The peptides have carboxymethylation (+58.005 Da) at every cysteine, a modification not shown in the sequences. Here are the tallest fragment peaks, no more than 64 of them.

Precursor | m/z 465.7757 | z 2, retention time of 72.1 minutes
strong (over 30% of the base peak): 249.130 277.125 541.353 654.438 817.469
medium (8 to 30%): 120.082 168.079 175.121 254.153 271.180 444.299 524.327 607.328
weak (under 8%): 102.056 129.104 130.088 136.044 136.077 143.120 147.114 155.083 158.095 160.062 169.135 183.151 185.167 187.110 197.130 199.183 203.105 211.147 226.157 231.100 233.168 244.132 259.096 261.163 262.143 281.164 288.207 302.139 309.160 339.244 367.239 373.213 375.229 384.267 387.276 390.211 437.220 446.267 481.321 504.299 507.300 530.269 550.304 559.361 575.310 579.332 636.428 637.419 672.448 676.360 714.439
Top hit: IM(diox)LPGVLR [0.45]; LM(diox)IPGVLR [0.45]
The sequence fits with Ile and with Leu.
Assigned peaks (best match): y1 = 175.121 | y2 = 288.207 | y3 = 387.276 | y4 = 444.299 | y5 = 541.353 | y5²⁺ = 271.180 | y6 = 654.438 | y7 = 817.469 | b2 = 277.125 | b3 = 390.211 | y1-NH3 = 158.095 | y5-NH3 = 524.327 | a2 = 249.130 | int PG = 155.083 | int LP-CO = 183.151 | int LP = 211.147 | int PGV = 254.153 | int LPGV = 367.239

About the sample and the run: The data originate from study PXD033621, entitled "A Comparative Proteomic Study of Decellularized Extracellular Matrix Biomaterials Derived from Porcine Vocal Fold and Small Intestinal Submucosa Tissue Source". In terms of species, the sample is from Sus scrofa. The sample: material: small intestinal submucosa; treatment: decellularized (commercial). The proteins were cleaved with trypsin. The mass spectrometer used for acquisition was Orbitrap Fusion.